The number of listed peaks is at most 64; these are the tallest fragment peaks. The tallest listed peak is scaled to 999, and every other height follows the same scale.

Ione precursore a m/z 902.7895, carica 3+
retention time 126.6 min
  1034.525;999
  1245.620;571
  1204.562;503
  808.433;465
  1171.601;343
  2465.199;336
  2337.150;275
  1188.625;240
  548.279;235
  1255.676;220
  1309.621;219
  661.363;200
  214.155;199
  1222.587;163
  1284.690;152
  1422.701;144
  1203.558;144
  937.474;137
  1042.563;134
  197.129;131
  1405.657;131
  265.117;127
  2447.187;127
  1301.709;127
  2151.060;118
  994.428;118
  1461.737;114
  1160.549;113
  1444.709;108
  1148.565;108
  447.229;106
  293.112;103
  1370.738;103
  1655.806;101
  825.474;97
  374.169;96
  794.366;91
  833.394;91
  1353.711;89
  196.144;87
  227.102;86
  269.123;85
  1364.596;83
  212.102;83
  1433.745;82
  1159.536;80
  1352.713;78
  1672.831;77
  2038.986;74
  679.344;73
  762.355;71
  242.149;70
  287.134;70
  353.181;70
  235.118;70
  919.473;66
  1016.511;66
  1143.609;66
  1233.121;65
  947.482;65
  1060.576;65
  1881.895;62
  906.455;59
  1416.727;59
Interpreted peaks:
- 447.229: y5
- 548.279: y6 +T
- 661.363: y7 +I
- 808.433: y8 +F
- 937.474: y9 +E
- 1034.525: y10 +P
- 1148.565: y11 +N
- 1245.620: y12 +P
- 1405.657: y13 +C[Carbamidomethyl]
- 1881.895: y17
- 2151.060: y19 +LR
- 2337.150: y20 +W
- 2465.199: y21 +Q
- 1233.121: y21++
- 242.149: b2 +QI
- 825.474: b6
- 1188.625: b9 +PHE
- 1301.709: b10 +I
- 1461.737: b11 +C[Carbamidomethyl]
- 1672.831: b13 +PN
- 919.473: y9-H2O
- 1016.511: y10-H2O
- 2447.187: y21-H2O
- 353.181: b3-NH3
- 1042.563: b8-NH3
- 1171.601: b9-NH3
- 1284.690: b10-NH3
- 1444.709: b11-NH3
- 1655.806: b13-NH3
- 214.155: a2
- 1433.745: a11
- 212.102: internal-PN
- 227.102: internal-PE
- 235.118: internal-PH
- 287.134: internal-TGGA
- 374.169: internal-PEF
Candidate: QIQWLRPHEIC[Carbamidomethyl]PNPEFITGGASR, secure
Modifications: carbamidomethylation on C11
Molecular formula: C120H184N36O34S
Precursor mass error: -1.1 ppm
Backbone bonds with an ion: 14 of 22
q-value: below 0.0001
Residues whose order the peaks leave open: Q1-I2, L5-R6, P7-E9, G19-R23

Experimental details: The sample originates from Schistosoma mansoni. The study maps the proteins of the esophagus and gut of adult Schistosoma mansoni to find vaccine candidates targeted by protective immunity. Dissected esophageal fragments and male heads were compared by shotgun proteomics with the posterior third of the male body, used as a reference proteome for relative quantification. Recorded for this sample: material: male posterior third (back end); time: adult, 45 days after mouse infection; sex: male. Enzyme used for proteolysis: trypsin.